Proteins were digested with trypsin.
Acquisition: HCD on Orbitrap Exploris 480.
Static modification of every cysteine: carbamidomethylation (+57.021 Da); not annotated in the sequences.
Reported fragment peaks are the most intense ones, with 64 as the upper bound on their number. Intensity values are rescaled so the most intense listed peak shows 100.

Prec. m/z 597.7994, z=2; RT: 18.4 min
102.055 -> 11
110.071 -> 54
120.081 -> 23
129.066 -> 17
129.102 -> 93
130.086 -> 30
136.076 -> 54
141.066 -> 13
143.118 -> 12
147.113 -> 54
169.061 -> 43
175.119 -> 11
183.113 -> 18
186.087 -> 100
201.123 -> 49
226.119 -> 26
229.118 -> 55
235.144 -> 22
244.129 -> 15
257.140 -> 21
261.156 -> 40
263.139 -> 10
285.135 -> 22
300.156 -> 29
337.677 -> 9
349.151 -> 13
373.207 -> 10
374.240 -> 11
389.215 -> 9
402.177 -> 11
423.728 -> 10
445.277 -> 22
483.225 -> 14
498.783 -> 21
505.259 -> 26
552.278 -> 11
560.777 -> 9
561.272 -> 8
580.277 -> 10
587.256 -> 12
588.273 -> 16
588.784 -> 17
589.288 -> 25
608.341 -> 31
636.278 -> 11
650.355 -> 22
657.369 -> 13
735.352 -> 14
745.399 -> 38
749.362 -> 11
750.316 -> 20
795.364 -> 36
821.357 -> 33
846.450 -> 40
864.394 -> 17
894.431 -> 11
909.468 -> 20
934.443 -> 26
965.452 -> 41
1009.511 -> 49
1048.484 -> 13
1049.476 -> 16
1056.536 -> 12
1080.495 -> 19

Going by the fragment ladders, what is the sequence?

The neutral mass calculated from the precursor m/z 597.7994 and charge 2+ is 1193.584 Da.

Starting from water plus a proton (19.018), the y series reads from the C-terminus:
y1 147.113: +128.095 = K
y2 261.156: +114.043 = N
y3 374.240: +113.084 = L/I
y4 445.277: +71.037 = A
y5 608.341: +163.064 = Y
y6 745.399: +137.058 = H
y7 846.450: +101.051 = T
y8 1009.511: +163.061 = Y
From the final y ion to the full peptide (MH+): 185.08 = a gap that may be A + N, or G + Q (this step gives no order)

Take a proton (1.007) as the start and read the b series from the N-terminus:
b2 186.087: +185.080 = a gap that may be A + N, or G + Q (this step gives no order)
b3 349.151: +163.064 = Y
b5 587.256: +238.105 = a gap that may be H + T (this step gives no order)
b6 750.316: +163.060 = Y
b7 821.357: +71.041 = A
b8 934.443: +113.086 = L/I
b9 1048.484: +114.041 = N
The whole peptide (MH+ - H2O) lies 128.10 above the last b ion, matching K

That gives [gap 185.080]YTHYALNK; these steps do not settle the rest. L stands for leucine or isoleucine, which have the same mass.

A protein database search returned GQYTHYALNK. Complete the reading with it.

The gap of 185.080 is GQ, calculated 185.080.
The whole peptide comes to 1193.583 Da, against 1193.584 measured.

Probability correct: 99%
Assignments: 110.071 is immonium H, 129.102 is y1-H2O, 130.086 is y1-NH3, 136.076 is immonium Y, 147.113 is y1, 169.061 is b2-NH3, 186.087 is b2, 244.129 is y2-NH3, 261.156 is y2, 349.151 is b3, 373.207 is y6++, 374.240 is y3, 402.177 is b7-H2O++, 423.728 is y7++, 445.277 is y4, 505.259 is y8++, 560.777 is y9-NH3++, 587.256 is b5, 589.288 is precursor-NH3++, 608.341 is y5, 745.399 is y6, 750.316 is b6, 821.357 is b7, 846.450 is y7, 934.443 is b8, 1009.511 is y8, 1048.484 is b9